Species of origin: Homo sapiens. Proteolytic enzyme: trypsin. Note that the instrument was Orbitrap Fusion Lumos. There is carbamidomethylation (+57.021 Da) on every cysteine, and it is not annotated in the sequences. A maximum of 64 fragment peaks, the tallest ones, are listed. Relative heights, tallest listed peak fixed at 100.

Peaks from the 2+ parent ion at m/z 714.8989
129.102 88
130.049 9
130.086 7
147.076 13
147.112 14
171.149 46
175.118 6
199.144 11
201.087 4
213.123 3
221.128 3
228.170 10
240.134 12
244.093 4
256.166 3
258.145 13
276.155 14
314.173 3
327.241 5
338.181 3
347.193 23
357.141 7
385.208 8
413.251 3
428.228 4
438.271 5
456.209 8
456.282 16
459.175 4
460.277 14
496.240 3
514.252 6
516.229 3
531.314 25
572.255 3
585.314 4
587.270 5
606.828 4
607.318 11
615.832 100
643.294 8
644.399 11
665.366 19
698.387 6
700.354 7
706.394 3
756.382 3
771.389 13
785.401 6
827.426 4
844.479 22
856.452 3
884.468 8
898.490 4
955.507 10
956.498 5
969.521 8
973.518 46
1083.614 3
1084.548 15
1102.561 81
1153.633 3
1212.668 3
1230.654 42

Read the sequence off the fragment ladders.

Precursor m/z 714.8989 at 2+ works out to 1427.783 Da neutral mass.

We read the y series from the C-terminus, starting from water plus a proton (19.018):
y1 147.112: +128.094 = K
y2 276.155: +129.043 = E
y3 347.193: +71.038 = A
y4 460.277: +113.084 = L/I
y5 531.314: +71.037 = A
y6 644.399: +113.085 = L/I
y8 844.479: +200.080 = perhaps A + E (order unknown)
y9 973.518: +129.039 = E
y10 1102.561: +129.043 = E
y11 1230.654: +128.093 = K
From the last y ion to the whole peptide (MH+): 198.14 = tentatively V + V

b ions read from the N-terminal end; the starting point is a proton (1.007):
b2 199.144: +198.137 = tentatively V + V
b3 327.241: +128.097 = K
b4 456.282: +129.041 = E
b 785.401: +329.119 = residues left unassigned
b 898.490: +113.089 = L/I
b 969.521: +71.031 = A
b 1153.633: +184.112 = perhaps A + L/I (order unknown)
From the last b ion to the whole peptide (MH+ - H2O): 257.15 = perhaps E + K, or R + T (order unknown)

These singly charged ions give only part of the sequence: [198.137 Da]KEE[200.080 Da]LALAEK. L = Leu or Ile.

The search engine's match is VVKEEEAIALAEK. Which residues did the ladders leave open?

VV weighs 198.137, for the gap of 198.137.
EA weighs 200.080, for the gap of 200.080.
Its calculated mass is 1427.787 Da, and the precursor gives 1427.783.

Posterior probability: 0.99
Fragment annotation: 129.102 y1-H2O, 130.086 y1-NH3, 147.112 y1, 171.149 a2, 199.144 b2, 201.087 int(EA), 228.170 int(VK), 256.166 int(AIA), 258.145 y2-H2O, 276.155 y2, 314.173 int(EAI), 327.241 b3, 347.193 y3, 385.208 int(EAIA), 438.271 b4-H2O, 456.282 b4, 459.175 int(EEEA), 460.277 y4, 516.229 int(KEEE), 531.314 y5, 606.828 y11-H2O^2+, 607.318 y11-NH3^2+, 615.832 y11^2+, 644.399 y6, 665.366 y12^2+, 706.394 precursor-NH3^2+, 785.401 b7, 844.479 y8, 898.490 b8, 955.507 y9-H2O, 956.498 y9-NH3, 969.521 b9, 973.518 y9, 1084.548 y10-H2O, 1102.561 y10, 1153.633 b11, 1230.654 y11